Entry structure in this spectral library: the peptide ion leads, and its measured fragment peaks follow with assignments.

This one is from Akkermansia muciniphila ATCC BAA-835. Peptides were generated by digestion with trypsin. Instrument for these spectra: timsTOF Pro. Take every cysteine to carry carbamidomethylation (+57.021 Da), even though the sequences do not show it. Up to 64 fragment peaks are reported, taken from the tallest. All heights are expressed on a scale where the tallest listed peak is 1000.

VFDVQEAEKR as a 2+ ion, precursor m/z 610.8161
peak 219.150 18 <a2>
peak 247.142 29 <b2>
peak 263.104 15 <internal-FD>
peak 303.211 32 <y2>
peak 362.169 112 <b3>
peak 381.714 11
peak 432.256 19 <y3>
peak 433.242 21 <a4>
peak 458.182 12
peak 461.236 14 <b4>
peak 503.291 99 <y4>
peak 538.327 11
peak 553.324 15
peak 588.859 21
peak 589.298 21 <b5>
peak 601.805 32 <precursor-H2O^2>
peak 632.334 178 <y5>
peak 718.334 22 <b6>
peak 742.364 11
peak 742.367 41
peak 743.367 34 <y6-NH3>
peak 750.443 12
peak 760.366 16
peak 760.390 238 <y6>
peak 859.460 144 <y7>
peak 877.508 20
peak 894.537 40
peak 956.471 11 <y8-H2O>
peak 957.458 17 <y8-NH3>
peak 974.486 310 <y8>
peak 976.507 10
peak 978.441 26
peak 1121.549 11
peak 1121.554 209 <y9>
peak 1202.604 58
peak 1204.699 57
peak 1220.622 1000 <precursor>
peak 1221.579 24
peak 1221.731 70
How sure: secure

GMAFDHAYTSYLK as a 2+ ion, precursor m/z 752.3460
peak 260.193 14
peak 260.200 13 <y2>
peak 510.289 14 <y4>
peak 611.335 11 <y5>
peak 631.268 23
peak 658.318 50 <y11^2>
peak 659.254 12 <b6>
peak 730.297 38 <b7>
peak 774.396 29 <y6>
peak 845.440 29 <y7>
peak 893.357 14 <b8>
peak 982.501 25 <y8>
peak 1244.495 12 <b11>
peak 1244.589 42 <y10>
peak 1316.632 61
peak 1468.646 17
peak 1485.677 32
peak 1503.689 1000 <precursor>
How sure: secure

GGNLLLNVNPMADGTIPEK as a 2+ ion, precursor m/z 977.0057
peak 229.092 53 <b3>
peak 274.116 38
peak 309.121 33
peak 314.174 46
peak 315.186 42
peak 342.172 99 <b4>
peak 373.207 707 <y3>
peak 410.242 75
peak 427.265 252 <a5>
peak 438.231 126 <b5-NH3>
peak 446.273 54
peak 455.259 339 <b5>
peak 487.292 30
peak 502.192 31
peak 520.203 96
peak 523.325 137
peak 551.313 264 <b6-NH3>
peak 552.273 76
peak 554.332 43
peak 568.344 386 <b6>
peak 569.296 41
peak 569.333 54 <y5-H2O>
peak 605.293 41
peak 612.334 32
peak 615.274 29
peak 620.336 49
peak 633.287 186
peak 637.363 107
peak 644.356 128 <y6>
peak 649.341 43
peak 665.354 212 <b7-NH3>
peak 682.391 209 <b7>
peak 686.314 58
peak 720.407 54
peak 723.353 30
peak 729.347 42
peak 746.366 75
peak 749.883 63 <y14^2>
peak 753.461 89 <a8>
peak 759.385 85 <y7>
peak 763.433 37 <b8-H2O>
peak 764.428 277 <b8-NH3>
peak 765.373 39
peak 781.452 380 <b8>
peak 789.417 35
peak 800.360 52
peak 800.393 39
peak 806.420 90 <y15^2>
peak 807.928 30
peak 811.890 31
peak 833.584 31
peak 851.470 32
peak 861.445 32
peak 878.465 59 <b9-NH3>
peak 889.439 71
peak 895.478 32
peak 895.500 145 <b9>
peak 968.990 58
peak 1058.512 344 <y10>
peak 1172.556 206 <y11>
peak 1208.608 58
peak 1935.976 77
peak 1937.984 51
peak 1953.000 1000 <precursor>
How sure: secure